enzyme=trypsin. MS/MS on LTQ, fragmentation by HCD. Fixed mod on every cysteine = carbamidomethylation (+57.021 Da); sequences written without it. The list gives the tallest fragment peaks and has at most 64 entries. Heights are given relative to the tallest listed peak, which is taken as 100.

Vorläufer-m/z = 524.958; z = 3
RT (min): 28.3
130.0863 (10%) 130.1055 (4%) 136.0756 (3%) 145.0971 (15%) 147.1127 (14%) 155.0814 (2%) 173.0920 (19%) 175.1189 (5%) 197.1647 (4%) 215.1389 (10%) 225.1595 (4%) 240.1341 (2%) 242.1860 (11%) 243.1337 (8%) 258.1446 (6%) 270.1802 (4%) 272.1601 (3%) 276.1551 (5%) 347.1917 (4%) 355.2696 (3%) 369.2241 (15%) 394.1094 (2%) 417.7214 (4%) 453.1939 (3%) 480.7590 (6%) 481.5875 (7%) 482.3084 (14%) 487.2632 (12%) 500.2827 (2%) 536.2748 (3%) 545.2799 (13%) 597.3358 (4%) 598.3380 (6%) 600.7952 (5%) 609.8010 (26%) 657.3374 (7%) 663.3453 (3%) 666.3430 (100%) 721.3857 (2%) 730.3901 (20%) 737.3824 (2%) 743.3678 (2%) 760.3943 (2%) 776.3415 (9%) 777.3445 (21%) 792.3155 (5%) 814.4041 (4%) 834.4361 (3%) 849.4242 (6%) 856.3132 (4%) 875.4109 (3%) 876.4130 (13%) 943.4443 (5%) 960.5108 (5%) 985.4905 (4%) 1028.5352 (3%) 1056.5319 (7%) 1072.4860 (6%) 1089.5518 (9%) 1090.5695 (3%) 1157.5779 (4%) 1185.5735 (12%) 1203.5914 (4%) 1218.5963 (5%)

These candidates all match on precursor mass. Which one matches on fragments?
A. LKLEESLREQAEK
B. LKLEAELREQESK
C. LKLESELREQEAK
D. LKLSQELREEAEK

A - LKLEESLREQAEK.

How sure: almost certain
Peak annotations: 130.09 (y1-NH3); 147.11 (y1); 215.14 (LE-CO internal); 225.16 (b2-NH3); 242.19 (b2); 243.13 (LE internal); 258.14 (y2-H2O); 276.16 (y2); 347.19 (y3); 355.27 (b3); 480.76 (y8^2+); 487.26 (y12^3+); 536.27 (y9-H2O^2+); 545.28 (y9^2+); 600.80 (y10-H2O^2+); 609.80 (y10^2+); 657.34 (y11-H2O^2+); 666.34 (y11^2+); 721.39 (y12-H2O^2+); 730.39 (y12^2+); 743.37 (y6-NH3); 760.39 (y6); 960.51 (y8); 1089.55 (y9); 1218.60 (y10)